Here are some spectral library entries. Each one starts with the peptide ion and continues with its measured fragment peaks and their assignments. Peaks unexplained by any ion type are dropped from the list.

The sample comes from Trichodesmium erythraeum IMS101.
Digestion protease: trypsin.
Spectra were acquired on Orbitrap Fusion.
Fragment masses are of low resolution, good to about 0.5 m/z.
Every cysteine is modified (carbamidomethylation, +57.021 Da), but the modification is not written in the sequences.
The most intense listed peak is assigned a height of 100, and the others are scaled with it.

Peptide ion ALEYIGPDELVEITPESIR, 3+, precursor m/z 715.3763
157.15 25 a2 or y1-H2O
185.20 24 b2
270.10 19 y2-H2O
314.16 32 b3
477.21 18 b4
504.25 18 y4
584.23 20 y5-NH3
590.29 18 b5
601.28 100 y5
602.31 42 y5 13C
702.39 55 y6
815.48 47 y7
816.43 27 y7 13C
944.43 52 y8
945.44 37 y8 13C
1043.53 19 y9
Confidence in the match: confident

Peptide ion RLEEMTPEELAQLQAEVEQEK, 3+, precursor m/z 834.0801
200.14 24 b3++
242.09 20 a2
258.15 26 y2-H2O or y4-H2O++
276.15 20 y2
387.18 35 y3-NH3
515.20 20 y4-H2O
533.26 30 y4
632.30 35 y5
743.32 28 b6-NH3 or y6-H2O
760.31 93 b6
761.30 76 y6
762.31 24 y6 13C
943.44 34 y8-NH3
944.40 20 y8-NH3 13C
960.47 37 y8
961.39 20 y8 13C
986.49 25 b8
1073.50 37 y9
1097.50 37 b9-H2O
1115.43 100 b9
1116.46 77 b9 13C
1201.53 32 y10
1272.62 20 y11
Confidence in the match: confident

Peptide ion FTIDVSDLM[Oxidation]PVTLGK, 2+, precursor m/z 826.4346
187.08 19 y2-NH3
204.15 35 y2
221.12 29 a2
231.07 18 b2-H2O
249.05 35 b2
317.18 25 y3
344.15 26 b3-H2O
418.22 42 y4
477.28 18 b4
558.23 12 b5-H2O
614.33 100 y6
615.39 25 y6 13C
743.38 23 y7-H2O
873.33 13 b8-H2O
874.36 16 y8 or b8-NH3
989.47 15 y9
1076.58 25 y10
1077.44 13 y10 13C
Confidence in the match: confident